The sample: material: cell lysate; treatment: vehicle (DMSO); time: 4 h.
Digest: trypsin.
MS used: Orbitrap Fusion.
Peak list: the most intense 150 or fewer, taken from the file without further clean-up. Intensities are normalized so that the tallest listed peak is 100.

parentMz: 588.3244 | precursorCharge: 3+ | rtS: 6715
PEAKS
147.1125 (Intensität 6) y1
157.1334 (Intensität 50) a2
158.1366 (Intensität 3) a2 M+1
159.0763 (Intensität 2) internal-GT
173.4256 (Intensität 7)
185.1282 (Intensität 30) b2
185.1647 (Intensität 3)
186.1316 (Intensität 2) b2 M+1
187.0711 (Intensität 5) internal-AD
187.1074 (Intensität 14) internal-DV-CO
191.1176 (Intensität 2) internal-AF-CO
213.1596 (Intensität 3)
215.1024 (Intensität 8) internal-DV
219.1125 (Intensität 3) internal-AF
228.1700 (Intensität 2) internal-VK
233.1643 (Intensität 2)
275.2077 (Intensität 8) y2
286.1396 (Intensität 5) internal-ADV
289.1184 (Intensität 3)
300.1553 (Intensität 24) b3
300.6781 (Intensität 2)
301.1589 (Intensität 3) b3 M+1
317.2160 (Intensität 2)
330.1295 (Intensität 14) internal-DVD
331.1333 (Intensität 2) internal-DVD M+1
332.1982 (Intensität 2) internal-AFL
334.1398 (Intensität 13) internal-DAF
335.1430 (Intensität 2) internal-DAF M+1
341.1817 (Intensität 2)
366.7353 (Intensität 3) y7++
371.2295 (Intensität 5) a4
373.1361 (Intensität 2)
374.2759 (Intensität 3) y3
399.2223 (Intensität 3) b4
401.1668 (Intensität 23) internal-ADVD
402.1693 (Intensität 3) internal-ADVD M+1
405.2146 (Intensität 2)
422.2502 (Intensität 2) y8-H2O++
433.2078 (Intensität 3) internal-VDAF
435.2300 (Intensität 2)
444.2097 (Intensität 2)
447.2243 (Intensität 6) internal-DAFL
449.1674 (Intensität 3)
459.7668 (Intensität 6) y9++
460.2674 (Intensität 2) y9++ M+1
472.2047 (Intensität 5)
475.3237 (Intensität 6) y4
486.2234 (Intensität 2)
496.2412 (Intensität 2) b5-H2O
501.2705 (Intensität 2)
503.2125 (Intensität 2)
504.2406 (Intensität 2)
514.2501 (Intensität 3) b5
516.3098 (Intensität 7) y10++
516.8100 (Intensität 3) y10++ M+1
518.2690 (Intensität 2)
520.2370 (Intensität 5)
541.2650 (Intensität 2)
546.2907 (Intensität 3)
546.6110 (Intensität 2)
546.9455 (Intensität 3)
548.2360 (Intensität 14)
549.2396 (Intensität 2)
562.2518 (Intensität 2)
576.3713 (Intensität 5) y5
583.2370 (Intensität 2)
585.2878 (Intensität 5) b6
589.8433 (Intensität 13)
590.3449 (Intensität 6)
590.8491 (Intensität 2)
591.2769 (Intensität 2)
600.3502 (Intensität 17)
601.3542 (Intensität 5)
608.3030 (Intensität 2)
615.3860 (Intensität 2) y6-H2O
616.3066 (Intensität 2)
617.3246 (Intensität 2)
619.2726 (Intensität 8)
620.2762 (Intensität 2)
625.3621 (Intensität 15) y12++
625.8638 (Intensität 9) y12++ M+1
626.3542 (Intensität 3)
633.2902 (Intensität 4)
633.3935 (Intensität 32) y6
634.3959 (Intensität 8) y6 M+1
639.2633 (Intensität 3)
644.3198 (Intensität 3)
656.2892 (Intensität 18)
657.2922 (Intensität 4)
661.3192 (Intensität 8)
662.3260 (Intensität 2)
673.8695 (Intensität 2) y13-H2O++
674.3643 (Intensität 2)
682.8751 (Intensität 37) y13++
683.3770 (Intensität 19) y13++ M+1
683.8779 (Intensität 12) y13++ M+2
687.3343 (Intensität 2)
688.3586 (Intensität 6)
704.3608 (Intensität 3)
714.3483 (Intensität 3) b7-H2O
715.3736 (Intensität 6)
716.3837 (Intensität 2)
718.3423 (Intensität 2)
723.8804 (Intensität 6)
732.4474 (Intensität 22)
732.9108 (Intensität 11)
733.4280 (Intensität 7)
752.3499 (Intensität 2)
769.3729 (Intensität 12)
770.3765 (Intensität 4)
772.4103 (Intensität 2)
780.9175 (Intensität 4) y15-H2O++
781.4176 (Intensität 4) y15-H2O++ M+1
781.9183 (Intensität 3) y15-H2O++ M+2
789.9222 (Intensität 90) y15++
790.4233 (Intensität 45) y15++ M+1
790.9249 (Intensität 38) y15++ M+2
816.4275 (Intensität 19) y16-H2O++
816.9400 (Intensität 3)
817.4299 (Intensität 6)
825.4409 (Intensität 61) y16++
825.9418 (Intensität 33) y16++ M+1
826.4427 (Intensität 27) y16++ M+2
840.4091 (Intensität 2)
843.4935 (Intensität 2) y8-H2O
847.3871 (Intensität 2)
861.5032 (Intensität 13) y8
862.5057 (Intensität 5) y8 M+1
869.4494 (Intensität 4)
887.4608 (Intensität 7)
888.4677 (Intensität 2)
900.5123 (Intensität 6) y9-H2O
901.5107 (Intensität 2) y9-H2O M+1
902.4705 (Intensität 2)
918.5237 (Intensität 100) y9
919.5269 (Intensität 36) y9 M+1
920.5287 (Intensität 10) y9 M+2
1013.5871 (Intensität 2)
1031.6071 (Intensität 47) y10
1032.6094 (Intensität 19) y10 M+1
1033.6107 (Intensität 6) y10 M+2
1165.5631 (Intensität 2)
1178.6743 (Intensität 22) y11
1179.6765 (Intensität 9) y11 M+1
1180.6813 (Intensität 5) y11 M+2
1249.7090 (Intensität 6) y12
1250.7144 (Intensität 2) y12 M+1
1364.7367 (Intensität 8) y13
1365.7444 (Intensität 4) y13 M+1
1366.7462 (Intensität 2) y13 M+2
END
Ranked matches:
#1 LADVDAFLGEVGTTVKK [99%]
Molecular formula: C79H131N19O26 | Theoretical neutral mass: 1761.9513 Da | Error: +0.1 ppm | Intensity explained: 78% | Bonds covered: 16 of 16 | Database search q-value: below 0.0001 | Precursor neutral mass: 1761.951 Da | Residues whose order the peaks leave open: none